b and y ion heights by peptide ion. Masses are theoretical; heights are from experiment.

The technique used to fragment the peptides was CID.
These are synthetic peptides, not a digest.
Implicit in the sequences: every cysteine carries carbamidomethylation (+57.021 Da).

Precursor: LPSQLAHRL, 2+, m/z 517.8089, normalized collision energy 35
461.267, 100% y8²⁺ / 452.262, 78% b8²⁺ / 412.741, 23% y7²⁺ / 496.299, 19% y4
824.474, 13% y7 / 609.383, 12% y5 / 425.262, 11% y3 / 426.235, 9% b4
737.442, 7% y6 / 610.356, 7% b6 / 288.203, 6% y2 / 747.415, 5% b7
903.516, 5% b8 / 369.224, 4% y6²⁺ / 539.319, 4% b5 / 211.144, 3% b2
921.526, 3% y8 / 298.176, 3% b3 / 374.211, 2% b7²⁺ / 305.195, 1% y5²⁺

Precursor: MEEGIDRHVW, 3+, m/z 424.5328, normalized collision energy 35
570.775, 100% y9²⁺ / 506.254, 63% y8²⁺ / 534.251, 16% b9²⁺ / 205.097, 15% y1
261.090, 15% b2 / 441.733, 14% y7²⁺ / 484.716, 13% b8²⁺ / 304.166, 8% y2
299.166, 6% y4²⁺ / 390.133, 4% b3 / 416.187, 4% b7²⁺ / 597.326, 3% y4
356.680, 2% y5²⁺ / 221.116, 2% y3²⁺ / 675.265, 2% b6 / 712.353, 1% y5
968.425, 1% b8 / 447.154, 1% b4 / 825.437, 1% y6 / 560.238, 1% b5
441.224, 1% y3 / 882.458, 1% y7 / 831.367, 1% b7

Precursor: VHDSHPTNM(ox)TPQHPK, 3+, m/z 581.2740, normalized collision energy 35
576.253, 100% b5 / 518.219, 99% b9²⁺ / 237.135, 92% b2 / 244.166, 90% y2
606.336, 87% y5 / 707.383, 73% y6 / 352.162, 62% b3 / 220.100, 54% b4²⁺
798.355, 53% b14²⁺ / 695.830, 26% y12²⁺ / 968.462, 25% y8 / 854.419, 23% y7
381.224, 16% y3 / 888.396, 10% b8 / 484.735, 10% y8²⁺ / 1069.510, 7% y9
1166.562, 7% y10 / 774.353, 6% b7

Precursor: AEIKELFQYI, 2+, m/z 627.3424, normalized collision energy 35
959.520, 100% b8 / 561.795, 96% b9²⁺ / 684.393, 84% b6 / 570.292, 67% y4
295.165, 51% y2 / 831.461, 35% b7 / 1122.583, 18% b9 / 571.309, 18% b5
423.224, 15% y3 / 480.263, 13% b8²⁺ / 940.514, 12% y7 / 1053.598, 10% y8
812.419, 9% y6 / 314.171, 6% b3 / 527.303, 6% y8²⁺ / 442.266, 5% b4
201.087, 5% b2 / 683.376, 4% y5 / 591.824, 1% y9²⁺ / 286.158, 1% b5²⁺
416.234, 1% b7²⁺ / 342.700, 1% b6²⁺

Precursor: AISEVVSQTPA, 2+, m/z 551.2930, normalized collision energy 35
599.340, 100% b6 / 503.246, 94% y5 / 500.271, 16% b5 / 915.478, 15% b9
602.314, 13% y6 / 288.155, 9% y3 / 814.430, 8% b8 / 187.108, 8% y2
416.214, 3% y4 / 701.383, 2% y7 / 401.203, 2% b4 / 686.372, 2% b7
830.425, 1% y8 / 917.457, 1% y9 / 185.128, 1% b2 / 272.160, 1% b3
1012.531, 1% b10 / 1030.542, 1% y10

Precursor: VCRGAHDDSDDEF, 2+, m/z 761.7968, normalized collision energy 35
679.257, 100% b12²⁺ / 614.736, 73% b11²⁺ / 681.325, 20% b6 / 557.223, 15% b10²⁺
796.352, 14% b7 / 911.379, 13% b8 / 544.266, 12% b5 / 979.328, 10% y8
712.263, 6% y12²⁺ / 1113.438, 6% b10 / 1228.465, 5% b11 / 456.193, 5% b8²⁺
499.709, 3% b9²⁺ / 727.242, 3% y6 / 632.247, 3% y11²⁺ / 416.207, 3% b3
998.411, 3% b9 / 612.215, 2% y5 / 1107.386, 2% y10 / 473.229, 2% b4
398.680, 2% b7²⁺ / 842.269, 1% y7 / 410.156, 1% y3 / 1263.487, 1% y11
525.183, 1% y4 / 1050.365, 1% y9 / 490.167, 1% y8²⁺ / 295.129, 1% y2
341.166, 1% b6²⁺ / 554.197, 1% y10²⁺ / 260.106, 1% b2 / 1357.507, 1% b12
1423.518, 1% y12

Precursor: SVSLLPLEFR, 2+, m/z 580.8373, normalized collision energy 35
661.367, 100% y5 / 500.308, 35% b5 / 974.567, 27% y8 / 774.451, 22% y6
487.787, 11% y8²⁺ / 387.224, 6% b4 / 887.535, 4% y7 / 187.108, 4% b2
322.187, 3% y2 / 274.140, 2% b3 / 839.487, 2% b8 / 451.230, 1% y3
564.314, 1% y4 / 710.445, 1% b7 / 331.187, 1% y5²⁺ / 986.556, 1% b9
597.361, 1% b6 / 175.119, 1% y1 / 444.271, 1% y7²⁺

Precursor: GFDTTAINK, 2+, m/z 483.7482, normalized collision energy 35
762.399, 100% y7 / 647.372, 34% y6 / 205.097, 28% b2 / 445.277, 27% y4
546.325, 25% y5 / 706.341, 24% b7 / 320.124, 23% b3 / 421.172, 22% b4
261.156, 18% y2 / 374.240, 12% y3 / 593.257, 12% b6 / 522.219, 10% b5
455.237, 8% y8²⁺ / 820.384, 7% b8 / 147.113, 4% y1 / 324.190, 1% y6²⁺
223.142, 1% y4²⁺ / 909.468, 1% y8

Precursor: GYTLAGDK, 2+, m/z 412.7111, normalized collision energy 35
604.330, 100% y6 / 221.092, 31% b2 / 390.198, 23% y4 / 503.282, 21% y5
322.140, 19% b3 / 319.161, 16% y3 / 506.261, 12% b5 / 435.224, 7% b4
302.669, 4% y6²⁺ / 384.200, 4% y7²⁺ / 678.309, 3% b7 / 563.282, 2% b6
147.113, 2% y1 / 262.140, 2% y2 / 252.145, 1% y5²⁺

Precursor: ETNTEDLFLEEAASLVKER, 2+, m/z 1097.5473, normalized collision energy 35
1244.684, 100% y11 / 1391.753, 89% y12 / 1131.600, 83% y10 / 1002.558, 70% y9
873.515, 53% y8 / 1504.837, 45% y13 / 1392.617, 43% b12 / 731.441, 41% y6
802.478, 40% y7 / 752.922, 34% y13²⁺ / 1619.864, 23% y14 / 432.257, 20% y3
874.957, 19% y15²⁺ / 531.325, 18% y4 / 803.342, 17% b7 / 810.436, 16% y14²⁺
950.410, 15% b8 / 1063.494, 13% b9 / 644.409, 12% y5 / 925.481, 10% y16²⁺
1192.537, 8% b10 / 1010.492, 6% b18²⁺ / 1748.906, 6% y15 / 696.380, 5% y12²⁺
1321.579, 5% b11 / 690.258, 5% b6 / 1463.654, 4% b13 / 575.231, 4% b5
1550.686, 2% b14 / 1762.838, 2% b16 / 446.188, 2% b4 / 566.304, 2% y10²⁺
1663.770, 1% b15 / 1849.954, 1% y16 / 345.140, 1% b3 / 1963.997, 1% y17

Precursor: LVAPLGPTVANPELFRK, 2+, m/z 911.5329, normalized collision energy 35
769.938, 100% y14²⁺ / 805.457, 85% y15²⁺ / 1271.711, 31% y11 / 664.870, 23% y12²⁺
974.542, 20% y8 / 1328.732, 18% y12 / 789.462, 17% y6 / 848.524, 13% b9
903.505, 9% y7 / 636.359, 8% y11²⁺ / 1538.869, 7% y14 / 551.355, 6% b6
563.366, 5% y4 / 1033.604, 4% b11 / 1073.610, 4% y9 / 450.282, 3% y3
854.991, 3% y16²⁺ / 1441.816, 2% y13 / 838.480, 2% b16²⁺ / 721.412, 2% y13²⁺
494.334, 2% b5 / 381.250, 2% b4 / 1259.699, 2% b13 / 1372.783, 1% b14
1609.906, 1% y15 / 537.309, 1% y9²⁺ / 1174.658, 1% y10 / 749.456, 1% b8
692.409, 1% y5 / 1519.852, 1% b15 / 303.214, 1% y2 / 919.561, 1% b10
284.197, 1% b3 / 1130.657, 1% b12 / 648.408, 1% b7 / 1675.953, 1% b16
587.833, 1% y10²⁺

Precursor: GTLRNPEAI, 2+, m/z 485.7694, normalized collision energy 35
420.222, 100% b8²⁺ / 768.400, 30% b7 / 839.437, 23% b8 / 203.139, 14% y2
429.234, 12% y4 / 542.305, 7% b5 / 384.704, 6% b7²⁺ / 428.262, 5% b4
543.277, 4% y5 / 406.735, 4% y7²⁺ / 699.378, 3% y6 / 457.259, 3% y8²⁺
812.462, 2% y7 / 639.357, 1% b6 / 332.182, 1% y3 / 159.076, 1% b2
350.193, 1% y6²⁺ / 272.160, 1% b3 / 320.182, 1% b6²⁺ / 913.510, 1% y8

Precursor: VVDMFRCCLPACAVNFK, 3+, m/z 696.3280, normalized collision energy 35
906.450, 100% y8 / 944.920, 86% y15²⁺ / 591.267, 66% b9²⁺ / 453.729, 41% y8²⁺
454.710, 27% b7²⁺ / 1181.526, 22% b9 / 592.280, 17% b5 / 675.312, 15% b11²⁺
908.412, 15% b7 / 821.886, 13% y13²⁺ / 738.360, 12% y6 / 534.725, 10% b8²⁺
887.406, 10% y14²⁺ / 578.330, 10% y5 / 748.352, 9% y12²⁺ / 748.381, 9% b6
809.397, 7% y7 / 994.454, 5% y16²⁺ / 670.301, 5% y11²⁺ / 840.380, 5% b14²⁺
897.401, 5% b15²⁺ / 755.327, 5% b12²⁺ / 639.793, 5% b10²⁺ / 1068.442, 4% b8
408.224, 4% y3 / 507.293, 4% y4 / 970.936, 4% b16²⁺ / 510.271, 4% y9²⁺
314.171, 3% b3 / 590.286, 3% y10²⁺ / 790.846, 3% b13²⁺ / 1019.534, 2% y9
294.181, 1% y2 / 445.212, 1% b4 / 1179.565, 1% y10 / 199.144, 1% b2
405.202, 1% y7²⁺ / 1349.616, 1% b11 / 374.694, 1% b6²⁺ / 254.150, 1% y4²⁺
1278.579, 1% b10 / 1773.806, 1% y14

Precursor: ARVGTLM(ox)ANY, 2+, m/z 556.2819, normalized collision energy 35
465.745, 100% b9²⁺ / 745.403, 56% b7 / 816.440, 48% b8 / 598.367, 33% b6
930.483, 31% b9 / 884.418, 24% y8 / 296.124, 20% y2 / 514.197, 17% y4
228.146, 15% b2 / 367.161, 15% y3 / 408.723, 15% b8²⁺ / 485.283, 13% b5
182.081, 13% y1 / 373.205, 11% b7²⁺ / 627.281, 8% y5 / 327.214, 7% b3
384.235, 6% b4 / 785.350, 6% y7 / 728.328, 3% y6 / 520.763, 2% y9²⁺
243.145, 1% b5²⁺ / 1040.519, 1% y9